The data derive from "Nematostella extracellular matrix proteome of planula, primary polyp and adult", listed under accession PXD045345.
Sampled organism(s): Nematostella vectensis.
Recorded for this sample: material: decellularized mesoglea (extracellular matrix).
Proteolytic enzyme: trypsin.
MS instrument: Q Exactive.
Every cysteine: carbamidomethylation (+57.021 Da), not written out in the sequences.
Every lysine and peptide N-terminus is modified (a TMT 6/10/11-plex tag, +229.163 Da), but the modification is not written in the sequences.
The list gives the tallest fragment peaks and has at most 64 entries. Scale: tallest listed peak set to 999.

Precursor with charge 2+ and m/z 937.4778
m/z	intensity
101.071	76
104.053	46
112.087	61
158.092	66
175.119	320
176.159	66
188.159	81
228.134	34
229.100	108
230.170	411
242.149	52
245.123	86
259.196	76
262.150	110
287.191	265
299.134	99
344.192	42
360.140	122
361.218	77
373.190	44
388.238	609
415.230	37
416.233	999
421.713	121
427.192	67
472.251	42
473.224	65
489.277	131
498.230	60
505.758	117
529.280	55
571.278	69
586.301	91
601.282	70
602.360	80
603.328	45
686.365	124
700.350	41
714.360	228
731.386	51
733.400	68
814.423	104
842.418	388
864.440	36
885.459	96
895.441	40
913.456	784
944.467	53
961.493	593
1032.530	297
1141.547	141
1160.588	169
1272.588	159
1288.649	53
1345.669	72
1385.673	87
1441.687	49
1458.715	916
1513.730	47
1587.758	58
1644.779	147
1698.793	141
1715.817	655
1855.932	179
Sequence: GEP[+15.9949]GQQAPMMIQVSR - 99%
Modifications: oxidation on P3
Elemental formula: C75[13C]4H133N22[15N]O25S2
Share of listed intensity explained: 84%
From protein: Fibrillar collagen NC1 domain-containing protein (NEMVEDRAFT_v1g205652, A7S288)
Location: 1084-1098
Organism: Nematostella vectensis
Neutral mass: 1872.941 Da
Order not shown by the fragments: none
Fragment annotation:
101.071	76	immonium Q
104.053	46	immonium M
112.087	61	immonium R-NH3
158.092	66	y1-NH3
175.119	320	y1
176.159	66	?
188.159	81	?
228.134	34	int. QV
229.100	108	int. PM
230.170	411	whole tag
242.149	52	int. IQ
245.123	86	y2-NH3
259.196	76	a1
262.150	110	y2
287.191	265	b1
299.134	99	int. P[+15.9949]GQ
344.192	42	y3-NH3
360.140	122	int. PMM
361.218	77	y3
373.190	44	int. MIQ
388.238	609	a2
415.230	37	?
416.233	999	b2
421.713	121	?
427.192	67	int. P[+15.9949]GQQ
472.251	42	y4-NH3
473.224	65	int. PMMI
489.277	131	y4
498.230	60	int. P[+15.9949]GQQA
505.758	117	?
529.280	55	b3
571.278	69	?
586.301	91	b4
601.282	70	int. PMMIQ
602.360	80	y5
603.328	45	?
686.365	124	a5
700.350	41	int. PMMIQV
714.360	228	b5
731.386	51	?
733.400	68	y6
814.423	104	a6
842.418	388	b6
864.440	36	y7
885.459	96	a7
895.441	40	b7-H2O
913.456	784	b7
944.467	53	y8-NH3
961.493	593	y8
1032.530	297	y9
1141.547	141	b9
1160.588	169	y10
1272.588	159	b10
1288.649	53	y11
1345.669	72	y12
1385.673	87	b11
1441.687	49	y13-NH3
1458.715	916	y13
1513.730	47	b12
1587.758	58	y14
1644.779	147	?
1698.793	141	?
1715.817	655	?
1855.932	179	?